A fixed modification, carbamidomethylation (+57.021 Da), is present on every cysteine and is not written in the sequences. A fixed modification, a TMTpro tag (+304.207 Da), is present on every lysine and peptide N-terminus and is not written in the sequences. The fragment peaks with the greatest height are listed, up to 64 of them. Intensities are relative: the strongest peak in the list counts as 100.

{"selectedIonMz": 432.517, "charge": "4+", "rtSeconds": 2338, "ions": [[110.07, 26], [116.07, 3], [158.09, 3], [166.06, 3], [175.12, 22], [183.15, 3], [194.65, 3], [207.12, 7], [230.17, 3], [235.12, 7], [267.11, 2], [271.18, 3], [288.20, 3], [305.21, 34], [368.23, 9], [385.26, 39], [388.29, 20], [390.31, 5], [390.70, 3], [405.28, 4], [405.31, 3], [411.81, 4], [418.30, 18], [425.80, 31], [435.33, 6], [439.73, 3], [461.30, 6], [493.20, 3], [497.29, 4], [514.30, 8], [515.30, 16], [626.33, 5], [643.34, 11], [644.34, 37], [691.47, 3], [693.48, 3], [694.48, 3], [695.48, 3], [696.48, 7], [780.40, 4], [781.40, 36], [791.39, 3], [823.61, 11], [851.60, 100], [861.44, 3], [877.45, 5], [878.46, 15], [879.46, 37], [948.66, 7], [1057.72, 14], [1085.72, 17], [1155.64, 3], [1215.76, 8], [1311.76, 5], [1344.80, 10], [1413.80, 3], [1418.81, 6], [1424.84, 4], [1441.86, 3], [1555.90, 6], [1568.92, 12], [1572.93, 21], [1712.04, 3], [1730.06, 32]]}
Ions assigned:
mz,ion
175.12,y1+
288.20,y2+
385.26,y3+
514.30,y4+
643.34,y5+
780.40,y6+
390.70,y6++
877.45,y7+
418.30,b1+
425.80,b2++
158.09,y1-NH3+
271.18,y2-NH3+
368.23,y3-NH3+
390.31,a1+
493.20,PHEE internal
110.07,immonium H
305.21,tag ion
Plausible peptides:
1. LKPHEEPLR: 0.99
Intensity explained: 30%
Bonds covered: 8 of 8
Protein match: Tyrosine-protein phosphatase non-receptor type 9 (Ptpn9, Q641Z2)
Location: 80-88
Species: Rattus norvegicus
Observed mass: 1726.039 Da
Stretches of unproven order: none

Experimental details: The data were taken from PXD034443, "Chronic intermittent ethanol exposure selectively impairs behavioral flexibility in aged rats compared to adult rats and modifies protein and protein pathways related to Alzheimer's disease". The sample was prepared from Rattus norvegicus. Sample conditions: material: hippocampus; time: young adult (8 weeks old at start); tmt mix: ethanol gavage and water gavage rats; fraction: 8. Digestion enzyme: trypsin. The peptides were measured on Q Exactive HF.